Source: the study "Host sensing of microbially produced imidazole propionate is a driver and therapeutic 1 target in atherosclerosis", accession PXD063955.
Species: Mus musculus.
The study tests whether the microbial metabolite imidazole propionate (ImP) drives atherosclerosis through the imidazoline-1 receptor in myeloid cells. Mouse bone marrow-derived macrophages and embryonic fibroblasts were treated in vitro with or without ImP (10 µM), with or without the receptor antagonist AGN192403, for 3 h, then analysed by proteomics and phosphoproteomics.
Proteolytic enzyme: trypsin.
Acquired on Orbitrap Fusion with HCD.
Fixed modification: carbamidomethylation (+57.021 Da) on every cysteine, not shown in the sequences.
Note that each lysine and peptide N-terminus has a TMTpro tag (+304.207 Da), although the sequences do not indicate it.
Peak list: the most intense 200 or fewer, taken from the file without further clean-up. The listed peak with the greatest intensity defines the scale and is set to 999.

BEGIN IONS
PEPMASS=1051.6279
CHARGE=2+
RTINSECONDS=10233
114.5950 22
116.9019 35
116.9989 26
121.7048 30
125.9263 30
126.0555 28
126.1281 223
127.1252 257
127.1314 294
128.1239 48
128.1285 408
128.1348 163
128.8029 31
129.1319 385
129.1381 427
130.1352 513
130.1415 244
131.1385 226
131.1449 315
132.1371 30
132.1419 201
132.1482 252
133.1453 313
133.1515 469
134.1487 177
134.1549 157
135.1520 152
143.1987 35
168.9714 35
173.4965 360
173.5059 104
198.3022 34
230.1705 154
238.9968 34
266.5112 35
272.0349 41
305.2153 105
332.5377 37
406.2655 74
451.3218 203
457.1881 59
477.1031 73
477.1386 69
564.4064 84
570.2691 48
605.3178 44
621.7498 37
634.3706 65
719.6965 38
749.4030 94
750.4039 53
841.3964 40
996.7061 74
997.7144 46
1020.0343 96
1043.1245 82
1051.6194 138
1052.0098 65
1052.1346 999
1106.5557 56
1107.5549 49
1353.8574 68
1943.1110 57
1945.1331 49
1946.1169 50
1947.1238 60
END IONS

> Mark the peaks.
126.1281 tag reporter, 127.1252 tag reporter, 127.1314 tag reporter, 128.1239 tag reporter, 128.1285 tag reporter, 128.1348 tag reporter, 129.1319 tag reporter, 129.1381 tag reporter, 130.1352 tag reporter, 130.1415 tag reporter, 131.1385 tag reporter, 131.1449 tag reporter, 132.1371 tag reporter, 132.1419 tag reporter, 132.1482 tag reporter, 133.1453 tag reporter, 133.1515 tag reporter, 134.1487 tag reporter, 134.1549 tag reporter, 135.1520 tag reporter, 305.2153 whole tag, 406.2655 b_1, 451.3218 y_1, 564.4064 y_2, 634.3706 b_3, 749.4030 b_4, 750.4039 b_4+i, 996.7061 y_3, 997.7144 y_3+i, 1043.1245 precursor-NH3(2+), 1106.5557 b_7, 1107.5549 b_7+i, 1353.8574 y_6

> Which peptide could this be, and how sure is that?
TIDDLEDKLK
Conf.: 0.99

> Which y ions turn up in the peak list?
y1, y2, y3 and y6.

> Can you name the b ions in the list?
b1, b3, b4 and b7.

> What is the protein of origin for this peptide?
Tropomyosin 3, related sequence 7 (Tpm3-rs7, D3Z2H9), residues 216 to 225 (shared; other genes: 1).

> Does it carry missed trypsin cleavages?
Yes, 1; the enzyme did not cut after K8.